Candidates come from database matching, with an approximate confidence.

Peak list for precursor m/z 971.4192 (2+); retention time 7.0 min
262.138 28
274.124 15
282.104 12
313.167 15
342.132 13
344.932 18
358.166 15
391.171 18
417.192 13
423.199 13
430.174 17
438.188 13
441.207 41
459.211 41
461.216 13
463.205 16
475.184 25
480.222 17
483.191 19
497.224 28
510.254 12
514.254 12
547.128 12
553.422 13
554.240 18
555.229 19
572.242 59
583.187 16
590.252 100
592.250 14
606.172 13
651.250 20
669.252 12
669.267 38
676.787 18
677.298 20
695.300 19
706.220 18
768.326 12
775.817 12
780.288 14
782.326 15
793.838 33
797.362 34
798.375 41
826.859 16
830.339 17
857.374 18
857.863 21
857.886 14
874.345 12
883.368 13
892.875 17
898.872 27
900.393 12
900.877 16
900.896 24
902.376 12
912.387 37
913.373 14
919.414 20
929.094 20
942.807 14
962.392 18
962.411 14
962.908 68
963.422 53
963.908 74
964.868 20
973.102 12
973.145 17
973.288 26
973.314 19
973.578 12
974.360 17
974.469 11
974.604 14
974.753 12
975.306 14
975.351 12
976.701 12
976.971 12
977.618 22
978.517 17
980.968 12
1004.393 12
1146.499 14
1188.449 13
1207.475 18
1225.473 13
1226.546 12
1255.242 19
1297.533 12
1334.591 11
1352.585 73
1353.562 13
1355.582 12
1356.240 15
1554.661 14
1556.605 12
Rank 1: AASQTMPNTQDKDYEDK
How sure: secure
Modifications: none
Elemental formula: C79H124N22O33S
Theoretical neutral mass: 1940.8422 Da
Precursor error: -9.4 ppm
Backbone bonds with an ion: 9 of 16
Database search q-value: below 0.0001
Precursor neutral mass: 1940.824 Da
Explained peaks: 262.138: y2, 358.166: b4, 441.207: b5-H2O, 459.211: b5, 554.240: y4, 572.242: b6-H2O, 590.252: b6, 651.250: y5-H2O, 669.267: y5, 676.787: y11++, 797.362: y6, 900.393: y15++, 900.896: y15++ isotope, 912.387: y7, 962.411: precursor-H2O++, 962.908: precursor-NH3++, 1334.591: y11-H2O, 1352.585: y11

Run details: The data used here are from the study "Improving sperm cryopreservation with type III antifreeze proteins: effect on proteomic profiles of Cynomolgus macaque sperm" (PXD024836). The sample: organism: Macaca fascicularis; material: sperm. Enzymatic digestion was performed using trypsin. MS/MS acquired on timsTOF Pro.